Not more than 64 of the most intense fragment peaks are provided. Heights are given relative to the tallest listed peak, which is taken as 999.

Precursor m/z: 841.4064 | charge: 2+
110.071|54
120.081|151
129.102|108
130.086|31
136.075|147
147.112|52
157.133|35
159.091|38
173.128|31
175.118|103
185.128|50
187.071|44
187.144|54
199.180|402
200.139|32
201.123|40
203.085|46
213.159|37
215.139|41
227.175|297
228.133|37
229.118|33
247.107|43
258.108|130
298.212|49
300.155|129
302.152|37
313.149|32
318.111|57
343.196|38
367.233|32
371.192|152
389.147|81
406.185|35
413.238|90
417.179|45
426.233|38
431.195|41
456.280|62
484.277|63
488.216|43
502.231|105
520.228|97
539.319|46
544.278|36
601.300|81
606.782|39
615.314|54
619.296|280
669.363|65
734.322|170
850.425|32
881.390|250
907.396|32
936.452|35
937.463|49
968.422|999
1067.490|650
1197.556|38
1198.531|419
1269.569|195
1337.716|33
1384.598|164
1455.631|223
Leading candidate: LLADAMVSFDVNC(+57.02)AR (confident, 99%)
Modified residues: carbamidomethylation on C13
Chemical formula: C71H116N20O23S2
Theoretical neutral mass: 1680.7964 Da
Bonds covered: 12 of 14
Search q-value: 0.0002
Measured neutral mass: 1680.798 Da
Fragment assignments: 120.08 (immonium F); 157.13 (int(LA-CO)); 175.12 (y1); 185.13 (int(LA)); 187.07 (int(AD)); 199.18 (a2); 203.09 (int(AM)); 227.18 (b2); 258.11 (int(ADA)); 298.21 (b3); 300.16 (int(LAD)); 302.15 (int(AMV)); 318.11 (int(DAM)); 371.19 (int(LADA)); 389.15 (int(ADAM)); 406.19 (y3); 413.24 (b4); 417.18 (int(DAMV)); 456.28 (a5); 484.28 (b5); 520.23 (y4); 615.31 (b6); 619.30 (y5); 734.32 (y6); 881.39 (y7); 968.42 (y8); 1067.49 (y9); 1198.53 (y10); 1269.57 (y11); 1384.60 (y12); 1455.63 (y13)

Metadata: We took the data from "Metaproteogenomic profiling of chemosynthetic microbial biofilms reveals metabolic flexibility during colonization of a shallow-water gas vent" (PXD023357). The sample: organism: microbial mat metagenome (Epsilon- and Gammaproteobacteria); material: filamentous microbial biofilm; setting: shallow-water marine gas vent, about 3 m depth; extract: total protein, Laemmli buffer and urea, in-gel trypsin digest; method: label-free nanoLC-MS/MS, C18, Q Exactive HF, data-dependent acquisition. The peptides result from digestion with trypsin.